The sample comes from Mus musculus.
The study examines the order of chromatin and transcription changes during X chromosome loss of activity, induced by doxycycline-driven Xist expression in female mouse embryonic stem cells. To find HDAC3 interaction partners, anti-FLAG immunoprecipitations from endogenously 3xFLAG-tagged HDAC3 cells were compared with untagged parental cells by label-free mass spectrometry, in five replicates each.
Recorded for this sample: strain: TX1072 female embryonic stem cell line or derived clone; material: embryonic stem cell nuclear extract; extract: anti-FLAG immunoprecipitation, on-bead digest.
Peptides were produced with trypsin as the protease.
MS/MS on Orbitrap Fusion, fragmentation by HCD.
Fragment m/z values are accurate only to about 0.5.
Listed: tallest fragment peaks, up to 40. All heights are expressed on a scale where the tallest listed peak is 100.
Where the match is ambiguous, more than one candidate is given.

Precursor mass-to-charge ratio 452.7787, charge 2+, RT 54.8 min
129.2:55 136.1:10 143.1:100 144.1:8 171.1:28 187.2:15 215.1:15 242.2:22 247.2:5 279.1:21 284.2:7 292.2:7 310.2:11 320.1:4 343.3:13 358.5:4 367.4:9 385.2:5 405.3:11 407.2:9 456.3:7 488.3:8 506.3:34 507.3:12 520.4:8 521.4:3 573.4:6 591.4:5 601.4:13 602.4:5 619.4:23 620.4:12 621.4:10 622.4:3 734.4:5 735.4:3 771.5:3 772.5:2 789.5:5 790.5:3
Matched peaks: 279.1 -> y2; 407.2 -> y3; 520.4 -> y4; 621.4 -> y5; 734.4 -> y6; 171.1 -> b2; 284.2 -> b3; 385.2 -> b4; 789.5 -> b7; 771.5 -> b7-18; 143.1 -> a2; 136.1 -> imm Y; 521.4 -> y4+i; 622.4 -> y5+i; 735.4 -> y6+i; 790.5 -> b7+i
Likeliest peptide: GILTLKYP
Estimated confidence: 99%
Mods: none; Elemental formula: C44H73N9O11; Calculated mass: 903.5430 Da; Mass error: -0.1 ppm; Bond coverage: 6 of 7; Measured neutral mass: 903.543 Da; Specificity: one end was not made by the enzyme